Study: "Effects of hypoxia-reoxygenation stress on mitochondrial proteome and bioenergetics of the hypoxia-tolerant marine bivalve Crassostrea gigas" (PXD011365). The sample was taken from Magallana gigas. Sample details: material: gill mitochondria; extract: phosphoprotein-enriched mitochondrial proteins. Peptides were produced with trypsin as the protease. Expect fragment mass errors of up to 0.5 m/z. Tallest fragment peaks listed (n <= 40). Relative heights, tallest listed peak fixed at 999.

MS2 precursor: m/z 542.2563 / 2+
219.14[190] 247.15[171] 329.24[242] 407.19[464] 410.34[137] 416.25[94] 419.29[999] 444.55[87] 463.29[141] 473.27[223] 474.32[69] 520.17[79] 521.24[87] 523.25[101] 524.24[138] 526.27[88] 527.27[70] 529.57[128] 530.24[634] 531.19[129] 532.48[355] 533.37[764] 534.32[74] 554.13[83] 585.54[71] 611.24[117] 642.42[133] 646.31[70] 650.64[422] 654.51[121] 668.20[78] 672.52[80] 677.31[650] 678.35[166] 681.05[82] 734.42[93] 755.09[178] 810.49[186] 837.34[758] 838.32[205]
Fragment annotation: y3 = 329.24 | y4 = 416.25 | y5 = 473.27 | y6 = 530.24 | y7 = 677.31 | y8 = 837.34 | y8^2 = 419.29 | b2 = 247.15 | b3 = 407.19 | b4 = 554.13 | b5 = 611.24 | b6 = 668.20 | y8-18^2 = 410.34 | a2 = 219.14 | a4 = 526.27 | precursor-18^2 = 533.37 | y5 isotope = 474.32 | y6 isotope = 531.19 | y7 isotope = 678.35 | y8 isotope = 838.32
Sequence: FVC(cam)FGGSPGR [0.99]
Calculated mass: 1082.4967 Da
Error: +1.2 ppm
Share of listed intensity explained: 70%
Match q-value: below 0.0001
Precursor neutral mass: 1082.498 Da
Residues whose order the peaks leave open: F1-V2, P8-R10